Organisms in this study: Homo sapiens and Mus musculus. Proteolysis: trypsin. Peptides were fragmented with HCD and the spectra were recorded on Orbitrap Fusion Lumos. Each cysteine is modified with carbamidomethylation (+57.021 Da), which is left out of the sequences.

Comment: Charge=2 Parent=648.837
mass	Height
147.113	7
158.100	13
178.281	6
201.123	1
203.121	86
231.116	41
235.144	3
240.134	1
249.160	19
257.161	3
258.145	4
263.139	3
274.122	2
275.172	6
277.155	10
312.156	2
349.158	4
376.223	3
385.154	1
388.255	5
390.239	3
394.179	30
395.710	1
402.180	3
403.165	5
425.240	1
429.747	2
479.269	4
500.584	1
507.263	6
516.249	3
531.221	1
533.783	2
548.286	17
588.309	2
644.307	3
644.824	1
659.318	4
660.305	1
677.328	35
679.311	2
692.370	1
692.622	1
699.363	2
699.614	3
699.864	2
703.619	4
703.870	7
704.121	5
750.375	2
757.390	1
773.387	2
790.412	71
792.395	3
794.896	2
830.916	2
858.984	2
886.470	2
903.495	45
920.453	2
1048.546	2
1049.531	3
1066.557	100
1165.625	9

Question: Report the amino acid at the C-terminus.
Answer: It is lysine (K).

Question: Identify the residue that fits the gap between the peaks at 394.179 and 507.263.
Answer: The step is 113.084; leucine or isoleucine (L/I) has residue mass 113.084 and matches it.

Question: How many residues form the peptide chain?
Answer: Residues: 10.

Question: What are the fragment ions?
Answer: 147.113 [y1 +K] | 275.172 [y2 +Q] | 388.255 [y3 +L] | 548.286 [y4 +C] | 677.328 [y5 +E] | 790.412 [y6 +L] | 395.710 [y6^2+] | 903.495 [y7 +L] | 1066.557 [y8 +Y] | 533.783 [y8^2+] | 1165.625 [y9 +V] | 231.116 [b2 +MV] | 394.179 [b3 +Y] | 507.263 [b4 +L] | 257.161 [y2-18] | 258.145 [y2-17] | 659.318 [y5-18] | 660.305 [y5-17] | 773.387 [y6-17] | 886.470 [y7-17] | 1048.546 [y8-18] | 1049.531 [y8-17] | 203.121 [a2] | 479.269 [a4] | 235.144 [internal-VY-28] | 249.160 [internal-YL-28] | 263.139 [internal-VY] | 274.122 [internal-CL] | 277.155 [internal-YL] | 376.223 [internal-VYL] | 385.154 [internal-LEC-18] | 390.239 [internal-YLL] | 402.180 [internal-CLQ] | 403.165 [internal-LEC] | 516.249 [internal-LLEC] | 531.221 [internal-ECLQ]

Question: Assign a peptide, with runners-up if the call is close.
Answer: MVYLLECLQK
Estimated confidence: 99%